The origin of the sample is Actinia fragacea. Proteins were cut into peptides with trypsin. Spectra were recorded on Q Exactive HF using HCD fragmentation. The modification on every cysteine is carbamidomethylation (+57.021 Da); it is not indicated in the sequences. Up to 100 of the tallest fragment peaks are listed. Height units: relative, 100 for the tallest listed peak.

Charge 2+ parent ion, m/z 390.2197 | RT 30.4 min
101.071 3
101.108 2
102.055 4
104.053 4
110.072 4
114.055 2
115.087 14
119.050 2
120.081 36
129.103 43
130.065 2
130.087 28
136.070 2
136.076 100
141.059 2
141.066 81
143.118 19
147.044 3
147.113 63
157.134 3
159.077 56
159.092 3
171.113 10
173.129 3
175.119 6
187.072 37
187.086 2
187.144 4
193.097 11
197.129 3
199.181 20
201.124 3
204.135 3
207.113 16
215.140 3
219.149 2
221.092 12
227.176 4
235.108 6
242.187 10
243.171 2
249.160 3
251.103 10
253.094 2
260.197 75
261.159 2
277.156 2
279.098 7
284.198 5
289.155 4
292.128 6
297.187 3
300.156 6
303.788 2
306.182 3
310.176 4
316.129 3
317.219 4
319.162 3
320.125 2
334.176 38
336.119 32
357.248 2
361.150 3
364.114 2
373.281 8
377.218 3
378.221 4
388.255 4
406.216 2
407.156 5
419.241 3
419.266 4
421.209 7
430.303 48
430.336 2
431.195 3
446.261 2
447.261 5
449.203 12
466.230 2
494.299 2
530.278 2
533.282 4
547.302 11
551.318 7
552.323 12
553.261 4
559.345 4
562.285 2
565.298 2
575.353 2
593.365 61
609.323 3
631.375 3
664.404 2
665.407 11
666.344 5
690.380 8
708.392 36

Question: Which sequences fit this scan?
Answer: ADYGILK
ID confidence: 0.99

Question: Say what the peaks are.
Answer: 136.076 = imm. Y; 260.197 = y2; 147.113 = y1; 593.365 = y5; 159.077 = a2; 430.303 = y4; 129.103 = y1-18; 334.176 = internal YGI; 187.072 = b2; 708.392 = y6; 336.119 = internal DYG; 130.087 = y1-17; 199.181 = internal IL-28; 143.118 = internal GI-28; 449.203 = internal DYGI; 221.092 = internal YG; 193.097 = internal YG-28; 171.113 = internal GI; 251.103 = internal DY-28; 242.187 = y2-18; 690.380 = y6-18; 373.281 = y3; 279.098 = internal DY; 407.156 = b4; 284.198 = internal GIL; 447.261 = internal YGIL; 227.176 = internal IL; 297.187 = y5^2+; 101.108 = imm. K; 243.171 = y2-17

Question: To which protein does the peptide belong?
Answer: Golgi apparatus protein 1-like isoform X1 (LOC116292546, A0A6P8HIS0, Actinia tenebrosa), residues 345 to 351.

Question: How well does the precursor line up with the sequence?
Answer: From the calculated m/z, 390.2185, an error of +3.0 ppm follows.